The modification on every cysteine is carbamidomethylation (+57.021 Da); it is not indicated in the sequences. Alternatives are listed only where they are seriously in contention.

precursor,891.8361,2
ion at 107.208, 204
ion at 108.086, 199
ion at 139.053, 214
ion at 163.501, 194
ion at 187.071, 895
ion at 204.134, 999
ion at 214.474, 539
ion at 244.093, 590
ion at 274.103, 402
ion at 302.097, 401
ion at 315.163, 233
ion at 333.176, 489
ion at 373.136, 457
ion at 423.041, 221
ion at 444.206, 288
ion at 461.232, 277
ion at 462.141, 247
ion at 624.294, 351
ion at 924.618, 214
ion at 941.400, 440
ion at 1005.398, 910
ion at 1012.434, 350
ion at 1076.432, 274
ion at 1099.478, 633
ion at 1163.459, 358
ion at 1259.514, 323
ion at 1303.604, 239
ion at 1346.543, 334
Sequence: ADGESCSASM[Oxidation]M[Oxidation]YQEGK (0.99)
Modified residues: oxidation on M10 and oxidation on M11 | Precursor mass error: +1.9 ppm | Explained intensity: 68% | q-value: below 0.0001 | Species: Homo sapiens | Measured neutral mass: 1781.658 Da | Order not fixed by the main ion series: A1-D2, S5-C6, S9-M11, G15-K16
Peak identities:
ion at 107.208, 204 (unassigned)
ion at 108.086, 199 (unassigned)
ion at 139.053, 214 (unassigned)
ion at 163.501, 194 (unassigned)
ion at 187.071, 895 (b2)
ion at 204.134, 999 (y2)
ion at 214.474, 539 (unassigned)
ion at 244.093, 590 (b3)
ion at 274.103, 402 (internal GES)
ion at 302.097, 401 (internal DGE)
ion at 315.163, 233 (y3-H2O)
ion at 333.176, 489 (y3)
ion at 373.136, 457 (b4)
ion at 423.041, 221 (unassigned)
ion at 444.206, 288 (y4-NH3)
ion at 461.232, 277 (y4)
ion at 462.141, 247 (unassigned)
ion at 624.294, 351 (y5)
ion at 924.618, 214 (unassigned)
ion at 941.400, 440 (y8-CH4SO)
ion at 1005.398, 910 (y8)
ion at 1012.434, 350 (y9-CH4SO)
ion at 1076.432, 274 (y9)
ion at 1099.478, 633 (unassigned)
ion at 1163.459, 358 (y10)
ion at 1259.514, 323 (unassigned)
ion at 1303.604, 239 (unassigned)
ion at 1346.543, 334 (unassigned)

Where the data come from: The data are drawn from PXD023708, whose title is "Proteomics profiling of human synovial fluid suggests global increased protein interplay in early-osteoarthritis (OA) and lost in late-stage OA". Origin (species): Homo sapiens. Digested with trypsin. The fragmentation method was HCD, and the measurements were made on Q Exactive HF-X.